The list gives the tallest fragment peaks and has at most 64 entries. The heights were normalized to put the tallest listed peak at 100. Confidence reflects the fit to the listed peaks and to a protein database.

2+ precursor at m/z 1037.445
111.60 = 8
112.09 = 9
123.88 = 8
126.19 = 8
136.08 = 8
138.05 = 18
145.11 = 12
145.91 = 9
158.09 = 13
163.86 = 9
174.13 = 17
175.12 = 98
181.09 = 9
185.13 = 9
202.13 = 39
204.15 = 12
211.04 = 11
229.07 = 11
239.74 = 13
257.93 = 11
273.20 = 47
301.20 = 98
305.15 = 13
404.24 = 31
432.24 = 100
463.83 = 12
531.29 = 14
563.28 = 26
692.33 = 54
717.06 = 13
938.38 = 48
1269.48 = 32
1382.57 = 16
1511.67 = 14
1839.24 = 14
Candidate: [iTRAQ4plex]-GVMMELSEDC[Carbamidomethyl]SC[Carbamidomethyl]IQDR
Estimated confidence: secure, 99%
Modifications: an iTRAQ 4-plex tag on the N-terminus, carbamidomethylation on C10 and carbamidomethylation on C12; Monoisotopic mass: 2072.8757 Da; Explained intensity: 76%; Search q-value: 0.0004; Protein match: Gamma-crystallin C (Crygc, Q61597); Measured neutral mass: 2072.875 Da; Order not shown by the fragments: S7-D9, C10-C12, I13-D15
Peaks accounted for: y1 175.12, y4 531.29, y7 938.38, y10 1269.48, y11 1382.57, b1 202.13, b2 301.20, b3 432.24, b4 563.28, b5 692.33, y1-NH3 158.09, a1 174.13, a2 273.20, a3 404.24, imm(R-NH3) 112.09, whole tag 145.11

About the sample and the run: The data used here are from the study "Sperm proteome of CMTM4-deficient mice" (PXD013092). Organism of origin: Mus musculus. Sample conditions: material: sperm; itraq mix: Cmtm4 knockout and wild type. The proteins underwent trypsin digestion. Data acquired on Q Exactive.